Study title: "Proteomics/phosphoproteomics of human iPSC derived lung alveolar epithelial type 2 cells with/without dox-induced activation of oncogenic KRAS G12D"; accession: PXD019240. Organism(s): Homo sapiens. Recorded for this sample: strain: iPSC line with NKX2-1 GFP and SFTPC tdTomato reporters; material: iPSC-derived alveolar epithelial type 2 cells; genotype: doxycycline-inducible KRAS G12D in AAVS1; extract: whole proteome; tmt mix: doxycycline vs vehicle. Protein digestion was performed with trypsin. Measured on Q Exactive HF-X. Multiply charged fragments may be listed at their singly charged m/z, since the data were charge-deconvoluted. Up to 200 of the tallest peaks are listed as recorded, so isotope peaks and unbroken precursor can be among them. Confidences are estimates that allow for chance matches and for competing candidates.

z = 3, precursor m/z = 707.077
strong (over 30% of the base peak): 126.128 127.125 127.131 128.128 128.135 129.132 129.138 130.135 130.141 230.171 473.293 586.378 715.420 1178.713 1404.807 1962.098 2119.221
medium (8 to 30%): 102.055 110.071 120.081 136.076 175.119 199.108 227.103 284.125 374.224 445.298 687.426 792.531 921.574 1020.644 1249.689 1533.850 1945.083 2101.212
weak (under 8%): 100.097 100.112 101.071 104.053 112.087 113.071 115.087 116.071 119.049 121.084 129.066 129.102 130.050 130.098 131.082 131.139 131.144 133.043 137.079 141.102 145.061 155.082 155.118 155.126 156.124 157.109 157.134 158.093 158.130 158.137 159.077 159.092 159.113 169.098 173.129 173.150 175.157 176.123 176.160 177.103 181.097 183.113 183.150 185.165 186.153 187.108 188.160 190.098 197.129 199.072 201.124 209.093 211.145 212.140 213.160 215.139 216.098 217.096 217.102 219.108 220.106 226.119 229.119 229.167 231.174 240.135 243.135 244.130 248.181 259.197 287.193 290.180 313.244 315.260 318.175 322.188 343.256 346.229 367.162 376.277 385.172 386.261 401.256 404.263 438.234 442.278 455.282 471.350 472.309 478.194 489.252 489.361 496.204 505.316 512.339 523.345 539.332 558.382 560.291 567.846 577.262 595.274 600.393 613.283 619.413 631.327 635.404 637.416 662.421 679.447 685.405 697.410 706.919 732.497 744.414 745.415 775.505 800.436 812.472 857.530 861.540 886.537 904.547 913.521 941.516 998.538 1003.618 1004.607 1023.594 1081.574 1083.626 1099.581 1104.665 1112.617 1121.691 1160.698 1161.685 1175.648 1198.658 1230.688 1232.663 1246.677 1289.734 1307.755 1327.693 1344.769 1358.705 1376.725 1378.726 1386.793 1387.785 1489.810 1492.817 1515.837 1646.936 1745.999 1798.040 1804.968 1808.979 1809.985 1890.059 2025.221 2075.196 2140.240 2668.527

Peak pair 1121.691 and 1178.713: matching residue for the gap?
A difference of 57.022 is observed; it matches glycine (G), residue mass 57.021.

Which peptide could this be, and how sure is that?
[+229.1629]-GSVLEPEGTVEIK[+229.1629]FR (firm)

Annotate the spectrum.
m/z 102.06: immonium E
m/z 112.09: immonium R-17
m/z 120.08: immonium F
m/z 121.08: immonium F+i
m/z 126.13: reporter
m/z 127.13: reporter
m/z 127.13: reporter
m/z 128.13: reporter
m/z 128.14: reporter
m/z 129.13: reporter
m/z 129.14: reporter
m/z 130.14: reporter
m/z 130.14: reporter
m/z 131.08: GT-28 internal
m/z 131.14: reporter
m/z 131.14: reporter
m/z 157.11: y1-18
m/z 158.09: y1-17
m/z 159.08: GT internal
m/z 159.11: SV-28 internal
m/z 169.10: SV-18 internal
m/z 173.13: TV-28 internal
m/z 175.12: y1
m/z 176.12: y1+i
m/z 183.11: TV-18 internal
m/z 185.17: VL-28 internal
m/z 187.11: SV internal
m/z 199.11: EP-28 internal
m/z 201.12: TV internal
m/z 209.09: EP-18 internal
m/z 213.16: VL internal
m/z 215.14: LE-28 internal
m/z 227.10: EP internal
m/z 229.12: VE internal
m/z 230.17: cleaved tag
m/z 231.17: cleaved tag+i
m/z 243.14: LE internal
m/z 259.20: a1
m/z 284.13: PEG internal
m/z 287.19: b1
m/z 322.19: y2
m/z 346.23: a2
m/z 374.22: b2
m/z 385.17: PEGT internal
m/z 445.30: a3
m/z 455.28: b3-18
m/z 471.35: IK[+229.1629] internal
m/z 473.29: b3
m/z 558.38: a4
m/z 586.38: b4
m/z 600.39: EIK[+229.1629] internal
m/z 613.28: PEGTVE internal
m/z 662.42: y3-17
m/z 679.45: y3
m/z 687.43: a5
m/z 697.41: b5-18
m/z 715.42: b5
m/z 775.51: y4-17
m/z 792.53: y4
m/z 812.47: b6
m/z 904.55: y5-17
m/z 913.52: a7
m/z 921.57: y5
m/z 941.52: b7
m/z 998.54: b8
m/z 1003.62: y6-17
m/z 1020.64: y6
m/z 1081.57: b9-18
m/z 1099.58: b9
m/z 1104.67: y7-17
m/z 1121.69: y7
m/z 1160.70: y8-18
m/z 1161.69: y8-17
m/z 1178.71: y8
m/z 1198.66: b10
m/z 1289.73: y9-18
m/z 1307.76: y9
m/z 1327.69: b11
m/z 1386.79: y10-18
m/z 1387.79: y10-17
m/z 1404.81: y10
m/z 1515.84: y11-18
m/z 1533.85: y11
m/z 1646.94: y12
m/z 1746.00: y13
m/z 1798.04: b13
m/z 2119.22: p

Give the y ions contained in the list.
y1, y2, y3, y4, y5, y6, y7, y8, y9, y10, y11, y12 and y13.

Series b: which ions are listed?
b1, b2, b3, b4, b5, b6, b7, b8, b9, b10, b11 and b13.

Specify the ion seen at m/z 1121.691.
The ion observed at m/z 1121.691 is y7. It represents the last 7 residues (TVEIKFR), charge 1+.